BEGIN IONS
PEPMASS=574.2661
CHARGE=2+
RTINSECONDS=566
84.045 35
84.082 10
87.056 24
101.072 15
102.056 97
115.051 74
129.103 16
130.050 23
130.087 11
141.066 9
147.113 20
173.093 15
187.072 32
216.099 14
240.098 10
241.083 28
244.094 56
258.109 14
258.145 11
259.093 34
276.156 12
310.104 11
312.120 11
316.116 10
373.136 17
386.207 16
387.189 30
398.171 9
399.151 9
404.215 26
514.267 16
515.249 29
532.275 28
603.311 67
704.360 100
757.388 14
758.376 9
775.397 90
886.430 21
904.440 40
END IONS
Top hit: GGEEATAQQEK, 0.99
Mods: none
Calculated mass: 1146.5153 Da
Mass error: +2.0 ppm
Intensity explained: 93%
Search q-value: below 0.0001
Observed mass: 1146.518 Da
Residues whose order the peaks leave open: none
Fragment ions:
* 704.36 = y_6+
* 102.06 = immonium E
* 775.40 = y_7+
* 115.05 = b_2+
* 603.31 = y_5+
* 244.09 = b_3+
* 904.44 = y_8+
* 84.05 = immonium E-H2O
* 259.09 = EE internal
* 187.07 = GE internal
* 387.19 = y_3-NH3+
* 515.25 = y_4-NH3+
* 532.28 = y_4+
* 241.08 = EE-H2O internal
* 404.22 = y_3+
* 87.06 = a_2+
* 886.43 = y_8-H2O+
* 147.11 = y_1+
* 373.14 = b_4+
* 129.10 = y_1-H2O+
* 386.21 = y_3-H2O+
* 514.27 = y_4-H2O+
* 173.09 = AT internal
* 101.07 = immonium Q
* 216.10 = a_3+
* 258.11 = QE internal
* 757.39 = y_7-H2O+
* 276.16 = y_2+
* 258.15 = y_2-H2O+
* 130.09 = y_1-NH3+
* 316.12 = GEE internal
* 84.08 = immonium K-NH3
* 240.10 = QE-H2O internal
* 758.38 = y_7-NH3+

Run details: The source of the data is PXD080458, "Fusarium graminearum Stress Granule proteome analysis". Sample origin: Fusarium graminearum. Conditions of this sample: extract: stress granule-enriched fraction. Proteins were digested with trypsin. Data acquired on Q Exactive.